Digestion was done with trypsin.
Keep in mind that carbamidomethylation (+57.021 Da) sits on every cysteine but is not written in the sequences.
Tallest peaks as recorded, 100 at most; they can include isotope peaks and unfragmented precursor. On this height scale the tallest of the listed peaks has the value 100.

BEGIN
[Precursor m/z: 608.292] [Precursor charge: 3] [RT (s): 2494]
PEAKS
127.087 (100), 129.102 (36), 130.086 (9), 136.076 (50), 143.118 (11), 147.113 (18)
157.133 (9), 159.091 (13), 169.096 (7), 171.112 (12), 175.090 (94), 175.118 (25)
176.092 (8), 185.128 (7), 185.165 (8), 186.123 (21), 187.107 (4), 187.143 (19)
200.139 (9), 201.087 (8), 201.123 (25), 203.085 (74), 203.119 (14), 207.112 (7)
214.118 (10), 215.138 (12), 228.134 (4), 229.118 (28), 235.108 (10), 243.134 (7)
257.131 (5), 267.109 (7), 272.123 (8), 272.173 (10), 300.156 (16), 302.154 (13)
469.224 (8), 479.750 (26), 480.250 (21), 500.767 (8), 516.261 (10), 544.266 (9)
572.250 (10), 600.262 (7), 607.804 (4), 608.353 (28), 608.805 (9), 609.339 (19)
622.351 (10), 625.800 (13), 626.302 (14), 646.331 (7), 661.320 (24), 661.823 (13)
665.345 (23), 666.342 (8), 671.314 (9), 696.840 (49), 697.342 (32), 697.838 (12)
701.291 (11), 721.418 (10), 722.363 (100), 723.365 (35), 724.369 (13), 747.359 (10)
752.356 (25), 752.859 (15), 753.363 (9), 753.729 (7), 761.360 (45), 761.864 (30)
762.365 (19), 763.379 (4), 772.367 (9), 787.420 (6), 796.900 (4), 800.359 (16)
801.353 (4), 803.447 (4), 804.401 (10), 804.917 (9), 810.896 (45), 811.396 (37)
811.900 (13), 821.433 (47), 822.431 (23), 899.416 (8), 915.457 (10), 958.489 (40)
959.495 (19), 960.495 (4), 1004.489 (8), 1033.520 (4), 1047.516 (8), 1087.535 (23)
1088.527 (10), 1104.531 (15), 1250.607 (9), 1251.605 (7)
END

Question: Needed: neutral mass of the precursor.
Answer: 1821.854 Da; that is (m/z − 1.00728) times 3.

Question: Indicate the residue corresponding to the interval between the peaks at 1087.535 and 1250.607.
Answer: The residue matching the gap of 163.072 is tyrosine (Y), residue mass 163.063.

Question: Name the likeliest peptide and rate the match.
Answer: AMVEAAYEHVGPVYMR - secure, 99%

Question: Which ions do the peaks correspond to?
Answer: immonium Y at 136.076; a2 at 175.090; y1 at 175.118; a2 isotope at 176.092; internal EA at 201.087; internal VE-CO at 201.123; b2 at 203.085; internal AY-CO at 207.112; internal VE at 229.118; internal AY at 235.108; internal EH at 267.109; internal EAA at 272.123; internal VEA at 300.156; b3 at 302.154; y3 at 469.224; y8++ at 479.750; y8++ isotope at 480.250; y9++ at 544.266; y10++ at 625.800; y10++ isotope at 626.302; y11++ at 661.320; y11++ isotope at 661.823; y5 at 665.345; y12++ at 696.840; y12++ isotope at 697.342; y12++ 2nd isotope at 697.838; y6 at 722.363; y6 isotope at 723.365; y6 2nd isotope at 724.369; y13-H2O++ at 752.356; y13-H2O++ isotope at 752.859; y13-H2O++ 2nd isotope at 753.363; y13++ at 761.360; y13++ isotope at 761.864; y13++ 2nd isotope at 762.365; y7-NH3 at 804.401; y14++ at 810.896; y14++ isotope at 811.396; y14++ 2nd isotope at 811.900; y7 at 821.433; y7 isotope at 822.431; y8 at 958.489; y8 isotope at 959.495; y8 2nd isotope at 960.495; y9 at 1087.535; y10 at 1250.607; y10 isotope at 1251.605

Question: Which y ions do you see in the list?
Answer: y1, y3, y5, y6, y7, y8, y9, y10, y11, y12, y13 and y14.